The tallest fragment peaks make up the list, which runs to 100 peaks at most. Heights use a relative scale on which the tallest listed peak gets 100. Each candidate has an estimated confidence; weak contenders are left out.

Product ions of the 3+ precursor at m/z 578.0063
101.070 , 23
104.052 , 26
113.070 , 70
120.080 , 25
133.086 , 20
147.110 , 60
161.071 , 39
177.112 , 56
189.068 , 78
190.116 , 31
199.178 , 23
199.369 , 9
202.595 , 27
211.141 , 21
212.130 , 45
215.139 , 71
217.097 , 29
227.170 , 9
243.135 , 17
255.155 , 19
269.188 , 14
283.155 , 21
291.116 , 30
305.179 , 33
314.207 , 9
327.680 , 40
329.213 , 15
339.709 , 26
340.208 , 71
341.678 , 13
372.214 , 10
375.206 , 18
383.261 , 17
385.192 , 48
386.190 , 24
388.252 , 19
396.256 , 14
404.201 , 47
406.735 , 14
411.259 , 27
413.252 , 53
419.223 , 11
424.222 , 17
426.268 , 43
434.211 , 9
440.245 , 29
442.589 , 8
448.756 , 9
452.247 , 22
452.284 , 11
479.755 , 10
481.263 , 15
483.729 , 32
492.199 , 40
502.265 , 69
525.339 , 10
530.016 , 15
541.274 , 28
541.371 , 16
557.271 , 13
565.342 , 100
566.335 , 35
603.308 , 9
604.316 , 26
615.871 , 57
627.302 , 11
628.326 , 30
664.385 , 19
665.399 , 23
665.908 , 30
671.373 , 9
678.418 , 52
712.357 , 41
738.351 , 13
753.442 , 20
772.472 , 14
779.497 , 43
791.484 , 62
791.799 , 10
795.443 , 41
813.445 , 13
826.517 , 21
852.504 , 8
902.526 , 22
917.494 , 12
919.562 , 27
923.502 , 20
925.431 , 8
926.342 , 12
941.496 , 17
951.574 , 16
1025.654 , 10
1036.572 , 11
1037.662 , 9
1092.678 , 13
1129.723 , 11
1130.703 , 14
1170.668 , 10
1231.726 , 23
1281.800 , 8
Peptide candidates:
- GMTLVTPLQLLLFASK (prob. 99%)
PTMs: none
Monoisotopic mass: 1731.0005 Da
Mass error: -2.0 ppm
Bond coverage: 11 of 15
Protein: ATP-dependent RNA helicase A (DHX9, Q08211)
Assignments:
565.34	y(5)
189.07	b(2)
502.27	b(5)
791.48	y(7)
147.11	y(1)
615.87	y(11)++
678.42	y(6)
385.19	b(4)-H2O
795.44	b(8)-H2O
161.07	a(2)
305.18	y(3)
440.25	internal TPLQ
919.56	y(8)
411.26	internal LVTP
339.71	y(6)++
104.05	immonium M
120.08	immonium F
665.40	y(12)++
101.07	immonium Q
902.53	y(8)-NH3
452.25	y(4)
923.50	b(9)-H2O
941.50	b(9)
396.26	y(7)++
772.47	y(14)++
813.45	b(8)
1036.57	b(10)-H2O
419.22	internal LFAS
452.28	internal PLQL
603.31	b(6)
314.21	internal TLV

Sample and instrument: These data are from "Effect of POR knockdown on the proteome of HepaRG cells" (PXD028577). Sample from Homo sapiens. Experimental condition: strain: HepaRG; material: differentiated HepaRG cells; genotype: vector control. Digestion protease: trypsin. Data acquired on 6550 iFunnel Q-TOF LC/MS.